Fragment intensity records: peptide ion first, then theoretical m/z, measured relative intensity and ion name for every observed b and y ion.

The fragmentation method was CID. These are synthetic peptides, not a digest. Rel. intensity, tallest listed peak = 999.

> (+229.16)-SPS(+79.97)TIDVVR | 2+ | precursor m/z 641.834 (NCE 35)
274.187	50	y2
301.187	30	y5++
317.202	390	b1
373.256	859	y3
414.255	110	b2
483.736	380	y8++
488.283	230	y4
581.253	50	b3
601.367	999	y5
682.301	30	b4
702.414	440	y6
795.385	100	b5
869.413	290	y7
910.412	380	b6
966.466	160	y8
1009.480	90	b7
1108.549	130	b8

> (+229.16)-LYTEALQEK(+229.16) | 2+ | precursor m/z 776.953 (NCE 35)
343.254	500	b1
376.276	539	y1
505.318	450	y2
506.318	450	b2
524.298	20	y7++
605.829	10	y8++
607.365	290	b3
633.377	529	y3
736.408	859	b4
746.461	559	y4
807.445	749	b5
817.498	849	y5
920.529	569	b6
946.541	470	y6
1047.588	769	y7
1048.588	509	b7
1177.630	500	b8
1210.652	999	y8

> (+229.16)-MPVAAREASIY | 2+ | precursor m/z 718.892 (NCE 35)
361.211	310	b1
428.257	40	b6++
458.263	20	b2
492.779	40	b7++
528.297	40	b8++
557.332	60	b3
571.813	180	b9++
628.369	320	b4
699.406	50	b5
738.378	10	y6
809.415	30	y7
880.452	40	y8
979.521	20	y9
1076.573	999	y10
1142.619	20	b9